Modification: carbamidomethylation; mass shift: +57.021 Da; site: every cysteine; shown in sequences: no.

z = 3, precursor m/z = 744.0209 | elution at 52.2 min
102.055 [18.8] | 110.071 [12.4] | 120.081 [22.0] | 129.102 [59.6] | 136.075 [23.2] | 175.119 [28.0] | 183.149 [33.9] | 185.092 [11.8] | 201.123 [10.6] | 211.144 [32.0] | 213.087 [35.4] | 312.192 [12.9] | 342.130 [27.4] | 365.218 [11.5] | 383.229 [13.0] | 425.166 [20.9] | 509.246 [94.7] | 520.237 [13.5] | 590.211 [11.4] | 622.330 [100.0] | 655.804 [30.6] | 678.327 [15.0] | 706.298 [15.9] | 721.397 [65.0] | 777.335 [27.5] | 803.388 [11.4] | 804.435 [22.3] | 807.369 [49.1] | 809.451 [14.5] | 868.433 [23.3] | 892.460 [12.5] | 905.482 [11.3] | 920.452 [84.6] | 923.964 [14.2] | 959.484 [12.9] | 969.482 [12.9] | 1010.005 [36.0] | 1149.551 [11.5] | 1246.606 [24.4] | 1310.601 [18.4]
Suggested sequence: KCFIEEIPDETM[Oxidation]VIGNYR
P(correct): 99%
Formula: C97H152N24O32S2
Calculated monoisotopic mass: 2229.0446 Da
Error: -1.7 ppm
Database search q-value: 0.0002
Species: Homo sapiens
Observed mass: 2229.041 Da
Residues the ladder does not order: K1-E5, P8-E10, G15-Y17
Identified fragments: 175.12 -> y1, 509.25 -> y4, 622.33 -> y5, 721.40 -> y6, 868.43 -> y7, 969.48 -> y8, 1310.60 -> y11, 655.80 -> y11(2+), 678.33 -> b5, 807.37 -> b6, 920.45 -> b7, 804.44 -> y7-CH4SO, 905.48 -> y8-CH4SO, 1149.55 -> y10-CH4SO, 1246.61 -> y11-CH4SO, 892.46 -> a7, 183.15 -> internal IP-CO, 185.09 -> internal PD-CO, 211.14 -> internal IP, 213.09 -> internal PD, 342.13 -> internal PDE, 590.21 -> internal PDETM[Oxidation], 102.06 -> imm(E), 120.08 -> imm(F), 136.08 -> imm(Y)

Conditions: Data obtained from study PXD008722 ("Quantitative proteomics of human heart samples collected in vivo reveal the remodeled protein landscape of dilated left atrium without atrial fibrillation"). Species of origin: Homo sapiens. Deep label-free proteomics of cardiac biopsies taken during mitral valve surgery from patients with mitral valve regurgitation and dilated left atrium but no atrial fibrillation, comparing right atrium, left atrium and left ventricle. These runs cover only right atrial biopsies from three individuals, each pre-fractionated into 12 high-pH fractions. Conditions of this sample: material: right atrium biopsy; clinical group: mitral valve regurgitation; fraction: 3. Proteolytic enzyme: trypsin. Measured on Q Exactive (HCD).